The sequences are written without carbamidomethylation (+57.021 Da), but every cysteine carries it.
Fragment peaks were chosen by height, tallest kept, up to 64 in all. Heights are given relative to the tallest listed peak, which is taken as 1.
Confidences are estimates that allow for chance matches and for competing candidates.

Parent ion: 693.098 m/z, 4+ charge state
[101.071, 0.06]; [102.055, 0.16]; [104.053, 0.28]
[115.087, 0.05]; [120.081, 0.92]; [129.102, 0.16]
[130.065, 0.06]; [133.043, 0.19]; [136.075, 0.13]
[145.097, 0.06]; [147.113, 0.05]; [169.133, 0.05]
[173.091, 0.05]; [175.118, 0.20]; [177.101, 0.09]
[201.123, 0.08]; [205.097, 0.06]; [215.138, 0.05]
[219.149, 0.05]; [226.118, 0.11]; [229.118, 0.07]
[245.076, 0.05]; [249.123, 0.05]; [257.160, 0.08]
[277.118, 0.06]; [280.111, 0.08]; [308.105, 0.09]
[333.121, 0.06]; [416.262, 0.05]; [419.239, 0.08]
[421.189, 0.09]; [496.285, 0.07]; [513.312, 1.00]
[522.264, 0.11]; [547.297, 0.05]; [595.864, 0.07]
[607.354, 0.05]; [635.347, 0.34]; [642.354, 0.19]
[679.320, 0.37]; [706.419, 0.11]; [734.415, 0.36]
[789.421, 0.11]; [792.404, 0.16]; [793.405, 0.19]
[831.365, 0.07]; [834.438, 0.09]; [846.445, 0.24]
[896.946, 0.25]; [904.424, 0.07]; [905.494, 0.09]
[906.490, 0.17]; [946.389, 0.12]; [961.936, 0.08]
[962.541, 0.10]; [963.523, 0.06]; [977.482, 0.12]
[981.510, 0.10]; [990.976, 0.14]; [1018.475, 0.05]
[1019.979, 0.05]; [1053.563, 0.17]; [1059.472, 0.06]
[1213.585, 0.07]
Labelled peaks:
Q immonium: 101.07
E immonium: 102.06
M immonium: 104.05
F immonium: 120.08
Y immonium: 136.08
y1: 175.12
GF-CO internal: 177.10
LD-CO internal: 201.12
GF internal: 205.10
PQ internal: 226.12
LD internal: 229.12
DE internal: 245.08
FE-CO internal: 249.12
y4^2: 257.16
FE internal: 277.12
y3: 416.26
y4-NH3: 496.29
y4: 513.31
b4: 522.26
a5: 607.35
b5: 635.35
y5: 642.35
y17^3: 679.32
a6: 706.42
b6: 734.42
y6: 789.42
y7: 846.45
b15^2: 896.95
y15^2: 904.42
y16^2: 961.94
y8: 977.48
b17^2: 990.98
y17^2: 1018.48
Top hit: RTTYLVLDEADRMLDMGFEPQIR (0.99)
Molecular formula: C120H193N33O38S2
Monoisotopic mass: 2768.3626 Da
Backbone bonds with an ion: 12 of 22
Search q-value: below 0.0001
Source protein: Probable ATP-dependent RNA helicase DDX5 (DDX5, P17844)
Protein positions: 241-263
Neutral mass: 2768.363 Da
Order not shown by the fragments: R1-Y4, E9-D15, Q21-I22

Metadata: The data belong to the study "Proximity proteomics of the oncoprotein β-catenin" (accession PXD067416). Species sampled: Homo sapiens. Recorded for this sample: strain: HEK293T; material: cells, streptavidin pull-down of biotinylated proteins; treatment: biotin; dose: 500 µM biotin; time: 3 h biotin labelling; medium: DMEM with 10% fetal bovine serum. Proteolysis: trypsin. Which instrument and fragmentation? LTQ Orbitrap Velos and HCD.